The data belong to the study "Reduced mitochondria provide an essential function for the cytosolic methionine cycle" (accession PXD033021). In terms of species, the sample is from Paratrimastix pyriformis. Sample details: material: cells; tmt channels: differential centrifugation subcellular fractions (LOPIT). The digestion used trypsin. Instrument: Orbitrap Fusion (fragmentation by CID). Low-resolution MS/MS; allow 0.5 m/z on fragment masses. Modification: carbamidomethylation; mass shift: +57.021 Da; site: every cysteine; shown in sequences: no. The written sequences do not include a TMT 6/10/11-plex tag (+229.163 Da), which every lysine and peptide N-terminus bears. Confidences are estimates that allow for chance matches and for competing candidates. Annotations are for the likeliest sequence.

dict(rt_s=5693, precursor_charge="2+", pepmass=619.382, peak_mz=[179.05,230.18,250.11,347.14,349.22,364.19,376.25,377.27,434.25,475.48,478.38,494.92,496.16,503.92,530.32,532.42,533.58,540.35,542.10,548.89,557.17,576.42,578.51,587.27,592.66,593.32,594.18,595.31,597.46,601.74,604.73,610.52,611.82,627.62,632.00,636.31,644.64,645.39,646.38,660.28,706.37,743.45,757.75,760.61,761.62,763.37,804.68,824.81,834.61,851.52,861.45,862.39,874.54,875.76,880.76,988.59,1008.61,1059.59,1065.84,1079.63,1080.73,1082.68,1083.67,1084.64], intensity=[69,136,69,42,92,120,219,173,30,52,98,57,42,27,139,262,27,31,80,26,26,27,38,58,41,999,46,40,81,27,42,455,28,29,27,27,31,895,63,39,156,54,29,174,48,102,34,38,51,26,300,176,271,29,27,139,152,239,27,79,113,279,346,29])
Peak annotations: a1 = 349.22 | y1 = 376.25 | y2 = 475.48 | b2 = 478.38 | y3 = 532.42 | y3 13C = 533.58 | b3 = 593.32 | b3 13C = 594.18 | p-H2O 2+ = 610.52 | y4 = 645.39 | y4 13C = 646.38 | b4 = 706.37 | y5-NH3 = 743.45 | y5 = 760.61 | y5 13C = 761.62 | b5 = 763.37 | y6 = 861.45
Leading candidate: FTDIGVK [0.99]
Matched intensity: 52% | Bonds covered: 6 of 6 | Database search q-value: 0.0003 | From protein: Protein SDA1 (PAPYR_3715, A0ABQ8UTD5) | Location: 462-468 | Species: Paratrimastix pyriformis | Observed mass: 1236.749 Da | Order not shown by the fragments: none